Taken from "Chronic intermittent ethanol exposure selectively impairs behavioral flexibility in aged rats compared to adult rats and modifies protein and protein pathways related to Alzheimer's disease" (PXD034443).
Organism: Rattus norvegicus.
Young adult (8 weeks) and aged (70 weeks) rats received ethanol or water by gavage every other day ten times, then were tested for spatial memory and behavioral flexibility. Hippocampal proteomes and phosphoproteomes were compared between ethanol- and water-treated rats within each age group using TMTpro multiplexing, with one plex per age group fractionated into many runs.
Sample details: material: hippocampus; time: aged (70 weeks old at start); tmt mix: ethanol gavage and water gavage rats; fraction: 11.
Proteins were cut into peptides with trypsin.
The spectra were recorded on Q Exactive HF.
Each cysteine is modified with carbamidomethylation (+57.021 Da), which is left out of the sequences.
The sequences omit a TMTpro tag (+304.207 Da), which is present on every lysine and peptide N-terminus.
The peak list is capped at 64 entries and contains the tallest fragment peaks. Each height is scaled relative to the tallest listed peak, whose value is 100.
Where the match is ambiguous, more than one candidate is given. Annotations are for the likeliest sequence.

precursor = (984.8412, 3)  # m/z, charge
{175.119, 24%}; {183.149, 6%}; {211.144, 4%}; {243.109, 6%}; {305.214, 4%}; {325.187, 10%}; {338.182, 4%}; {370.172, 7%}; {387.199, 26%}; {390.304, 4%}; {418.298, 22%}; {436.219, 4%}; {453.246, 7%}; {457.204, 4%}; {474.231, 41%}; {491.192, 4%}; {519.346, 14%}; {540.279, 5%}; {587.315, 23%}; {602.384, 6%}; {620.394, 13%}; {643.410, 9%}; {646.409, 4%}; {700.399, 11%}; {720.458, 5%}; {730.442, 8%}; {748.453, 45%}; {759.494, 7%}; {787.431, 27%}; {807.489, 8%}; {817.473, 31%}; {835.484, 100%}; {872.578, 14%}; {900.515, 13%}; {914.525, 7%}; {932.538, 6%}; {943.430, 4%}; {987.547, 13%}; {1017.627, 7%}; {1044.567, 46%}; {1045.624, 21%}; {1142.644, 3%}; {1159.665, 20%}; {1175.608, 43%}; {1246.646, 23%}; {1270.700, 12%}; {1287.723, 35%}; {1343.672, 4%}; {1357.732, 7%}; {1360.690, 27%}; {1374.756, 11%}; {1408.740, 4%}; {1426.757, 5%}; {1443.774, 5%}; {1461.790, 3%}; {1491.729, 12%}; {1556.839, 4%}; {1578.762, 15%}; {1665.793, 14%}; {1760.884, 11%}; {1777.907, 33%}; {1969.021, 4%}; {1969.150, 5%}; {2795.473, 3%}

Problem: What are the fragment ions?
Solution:
y1	175.119
y3	387.199
y4	474.231
y5	587.315
y6	700.399
y7	787.431
y8	900.515
y9	987.547
y10	1044.567
y11	1175.608
y12	1246.646
y13	1360.690
y14	1491.729
y15	1578.762
y16	1665.793
b1	418.298
b2	519.346
b3	620.394
b4	748.453
b5	835.484
b6	932.538
b7	1045.624
b8	1159.665
b9	1287.723
b10	1374.756
b11	1461.790
b14	1777.907
y3-NH3	370.172
y4-NH3	457.204
y13-NH3	1343.672
b3-H2O	602.384
b4-H2O	730.442
b5-H2O	817.473
b6-H2O	914.525
b8-NH3	1142.644
b9-NH3	1270.700
b10-NH3	1357.732
b11-H2O	1443.774
b14-NH3	1760.884
a1	390.304
a4	720.458
a5	807.489
a7	1017.627
int. PL-CO	183.149
int. PL	211.144
int. NQ	243.109
int. PLN	325.187
int. PLNQ	453.246
int. PLNQS	540.279
tag ion	305.214

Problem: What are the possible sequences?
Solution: ITTQSPLNQSSMNAMGSLSILSPDR (0.99)

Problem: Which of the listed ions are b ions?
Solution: b1, b2, b3, b4, b5, b6, b7, b8, b9, b10, b11 and b14.

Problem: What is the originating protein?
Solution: Stalled ribosome sensor GCN1 (Gcn1, F1LRI5), residues 713 to 737; the same sequence is also encoded elsewhere (other genes: 1).

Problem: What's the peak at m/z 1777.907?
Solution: The ion b14 accounts for m/z 1777.907: the first 14 residues (ITTQSPLNQSSMNA), charge 1+.